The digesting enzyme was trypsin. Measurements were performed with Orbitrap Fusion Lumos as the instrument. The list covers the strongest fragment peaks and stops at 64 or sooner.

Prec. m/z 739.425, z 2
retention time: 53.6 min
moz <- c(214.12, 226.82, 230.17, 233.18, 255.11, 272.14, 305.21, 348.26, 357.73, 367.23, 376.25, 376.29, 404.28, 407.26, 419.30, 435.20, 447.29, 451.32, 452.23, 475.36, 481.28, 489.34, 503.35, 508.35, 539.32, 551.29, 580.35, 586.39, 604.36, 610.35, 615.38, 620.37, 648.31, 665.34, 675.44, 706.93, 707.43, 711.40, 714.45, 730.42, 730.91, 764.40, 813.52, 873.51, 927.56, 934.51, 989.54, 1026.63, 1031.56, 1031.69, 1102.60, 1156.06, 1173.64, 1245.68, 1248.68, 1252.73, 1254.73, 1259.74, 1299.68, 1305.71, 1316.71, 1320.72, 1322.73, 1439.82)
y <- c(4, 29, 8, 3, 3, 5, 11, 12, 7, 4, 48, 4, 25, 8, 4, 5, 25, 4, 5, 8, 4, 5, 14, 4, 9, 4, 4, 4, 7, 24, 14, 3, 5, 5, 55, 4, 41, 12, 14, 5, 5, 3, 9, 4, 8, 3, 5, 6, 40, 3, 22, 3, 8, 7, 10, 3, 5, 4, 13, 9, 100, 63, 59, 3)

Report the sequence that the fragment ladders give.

The uncharged mass of the precursor at m/z 739.425 (2+) is 1476.835 Da.

y series read C-terminus first; origin at water plus a proton (19.018):
y? 452.23: +433.21 = a stretch that the mass alone does not identify
y? 551.29: +99.06 = V
y? 665.34: +114.05 = N
y? 764.40: +99.06 = V
y? 934.51: +170.11 = a mass that would fit A + V, or G + L/I
y? 1031.56: +97.05 = P
y? 1102.60: +71.04 = A
How far from the last y ion to MH+? 375.24 = A with the terminal +304.21

For the b series, read from the N-terminus and start from a proton (1.007):
b1 376.25: +375.24 = A with the terminal +304.21
b2 447.29: +71.04 = A
b4 615.38: +168.09 = a mass that would fit A + P
b5 714.45: +99.07 = V
b6 813.52: +99.07 = V
b7 927.56: +114.04 = N
b8 1026.63: +99.07 = V
The last b ion falls 433.20 short of MH+ minus water, which corresponds to a stretch that the mass alone does not identify

Joining the ladders at b 615.38 and y 934.51: 71.04 = A

Putting the steps together: [TMTpro]-AAPAVVNV{433.21}. This is not a full sequence.

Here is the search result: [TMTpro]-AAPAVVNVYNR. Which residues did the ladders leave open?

433.21 = YNR (calculated 433.207)
The peptide's calculated mass is 1476.837 Da.

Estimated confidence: 0.99
Peaks accounted for: {"b1": 376.25, "y9": 1031.56, "b2": 447.29, "y10": 1102.60, "b4": 615.38, "b5": 714.45, "a1": 348.26, "whole tag": 305.21, "b6": 813.52, "b7": 927.56, "b8": 1026.63, "prec-NH3^2": 730.91, "prec-H2O^2": 730.42, "y3": 452.23, "y3-NH3": 435.20, "y5": 665.34, "y5-NH3": 648.31, "y2-NH3": 272.14, "internal-PAVVN": 481.28, "a2": 419.30, "internal-PAVVNV": 580.35, "y4": 551.29, "internal-PAVV": 367.23, "y6": 764.40, "y8": 934.51}